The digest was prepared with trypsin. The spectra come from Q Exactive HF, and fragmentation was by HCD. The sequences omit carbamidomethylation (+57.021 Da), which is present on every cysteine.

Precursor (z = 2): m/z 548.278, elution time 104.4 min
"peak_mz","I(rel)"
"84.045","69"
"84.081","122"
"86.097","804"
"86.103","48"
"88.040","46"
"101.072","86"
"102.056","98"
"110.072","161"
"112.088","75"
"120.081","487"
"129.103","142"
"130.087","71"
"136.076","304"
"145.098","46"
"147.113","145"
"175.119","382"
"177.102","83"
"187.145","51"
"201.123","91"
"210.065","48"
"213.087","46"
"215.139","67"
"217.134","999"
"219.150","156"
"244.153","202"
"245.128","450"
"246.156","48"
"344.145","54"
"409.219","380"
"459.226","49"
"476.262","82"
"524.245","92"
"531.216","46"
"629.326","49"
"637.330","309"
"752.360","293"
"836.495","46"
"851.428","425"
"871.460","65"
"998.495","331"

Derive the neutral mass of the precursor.
The value is 1094.541 Da, the product of (m/z − 1.00728) and 2.

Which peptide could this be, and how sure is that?
PFVDLDYAR
Estimated confidence: 0.99

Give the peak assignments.
m/z 175.119: y1
m/z 246.156: y2
m/z 409.219: y3
m/z 524.245: y4
m/z 637.330: y5
m/z 752.360: y6
m/z 851.428: y7
m/z 998.495: y8
m/z 245.128: b2
m/z 459.226: b4
m/z 217.134: a2
m/z 344.145: internal DLD
m/z 86.097: imm L/I
m/z 88.040: imm D
m/z 112.088: imm R-17
m/z 120.081: imm F
m/z 136.076: imm Y

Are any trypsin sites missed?
Zero.

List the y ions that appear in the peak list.
y1, y2, y3, y4, y5, y6, y7 and y8.